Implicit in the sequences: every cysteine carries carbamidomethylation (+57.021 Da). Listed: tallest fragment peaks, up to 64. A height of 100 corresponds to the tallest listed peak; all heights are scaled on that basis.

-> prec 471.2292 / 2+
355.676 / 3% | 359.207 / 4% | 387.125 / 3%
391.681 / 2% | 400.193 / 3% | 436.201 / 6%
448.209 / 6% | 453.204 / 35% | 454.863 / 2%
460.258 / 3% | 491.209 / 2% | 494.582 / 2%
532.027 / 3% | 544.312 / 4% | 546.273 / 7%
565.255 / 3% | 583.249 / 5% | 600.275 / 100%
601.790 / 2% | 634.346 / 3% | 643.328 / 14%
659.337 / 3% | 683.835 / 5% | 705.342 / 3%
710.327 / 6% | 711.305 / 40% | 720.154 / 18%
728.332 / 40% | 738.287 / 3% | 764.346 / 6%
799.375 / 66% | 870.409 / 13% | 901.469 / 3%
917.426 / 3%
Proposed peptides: {"AAAQFYDR": 0.99}
Modifications: none | Matched intensity: 74% | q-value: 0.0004 | Neutral mass: 940.444 Da
What each peak is:
355.676 / 3% <?> | 359.207 / 4% <?> | 387.125 / 3% <?>
391.681 / 2% <y6-NH3++> | 400.193 / 3% <y6++> | 436.201 / 6% <?>
448.209 / 6% <?> | 453.204 / 35% <y3> | 454.863 / 2% <?>
460.258 / 3% <?> | 491.209 / 2% <?> | 494.582 / 2% <?>
532.027 / 3% <?> | 544.312 / 4% <?> | 546.273 / 7% <?>
565.255 / 3% <?> | 583.249 / 5% <y4-NH3> | 600.275 / 100% <y4>
601.790 / 2% <?> | 634.346 / 3% <?> | 643.328 / 14% <?>
659.337 / 3% <?> | 683.835 / 5% <?> | 705.342 / 3% <?>
710.327 / 6% <y5-H2O> | 711.305 / 40% <y5-NH3> | 720.154 / 18% <?>
728.332 / 40% <y5> | 738.287 / 3% <?> | 764.346 / 6% <?>
799.375 / 66% <y6> | 870.409 / 13% <y7> | 901.469 / 3% <?>
917.426 / 3% <?>

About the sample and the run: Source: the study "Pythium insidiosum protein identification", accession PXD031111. Species of origin: Pythium sp. PV So7. Experimental condition: strain: Pi-S; material: cell-free culture filtrate; medium: Sabouraud dextrose broth; time: 7 days; treatment: 37 °C (body temperature). Proteins were subjected to digestion with trypsin. The instrument in this experiment was Bruker Daltonics micrOTOF series.